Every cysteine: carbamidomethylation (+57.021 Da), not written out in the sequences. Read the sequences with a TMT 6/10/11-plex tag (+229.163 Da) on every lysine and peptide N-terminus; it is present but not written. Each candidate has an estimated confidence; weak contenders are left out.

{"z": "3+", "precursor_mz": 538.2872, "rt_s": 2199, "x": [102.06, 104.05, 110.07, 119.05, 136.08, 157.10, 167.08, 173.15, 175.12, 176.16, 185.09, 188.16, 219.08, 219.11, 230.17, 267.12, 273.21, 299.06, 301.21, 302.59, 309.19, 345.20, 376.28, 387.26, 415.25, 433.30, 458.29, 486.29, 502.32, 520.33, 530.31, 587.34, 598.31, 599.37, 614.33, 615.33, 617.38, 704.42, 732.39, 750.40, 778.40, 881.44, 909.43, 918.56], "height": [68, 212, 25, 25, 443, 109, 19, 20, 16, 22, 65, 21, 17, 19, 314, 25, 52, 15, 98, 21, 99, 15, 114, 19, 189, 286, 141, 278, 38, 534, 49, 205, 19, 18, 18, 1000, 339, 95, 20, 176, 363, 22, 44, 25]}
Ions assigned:
376.28 y1
433.30 y2
520.33 y3
617.38 y4
309.19 y4++
704.42 y5
301.21 b1
415.25 b2
486.29 b3
615.33 b4
778.40 b5
909.43 b6
502.32 y3-H2O
599.37 y4-H2O
598.31 b4-NH3
273.21 a1
387.26 a2
458.29 a3
587.34 a4
750.40 a5
881.44 a6
157.10 internal SP-CO
167.08 internal SP-H2O
185.09 internal SP
219.08 internal MS
102.06 immonium E
104.05 immonium M
136.08 immonium Y
230.17 tag ion
Suggested sequence: ANAEYMSPSGK
Estimated confidence: very strong
Calculated monoisotopic mass: 1611.8332 Da | Precursor mass error: +4.0 ppm | Matched intensity: 94% | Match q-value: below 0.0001 | From protein: Metaxin-2 (Mtx2, O88441) | Position in protein: 61-71 | Organism: Mus musculus | Residues the ladder does not order: none

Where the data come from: The sample is from Mus musculus. The peptides come from proteins digested with trypsin. Instrument of acquisition: Q Exactive HF.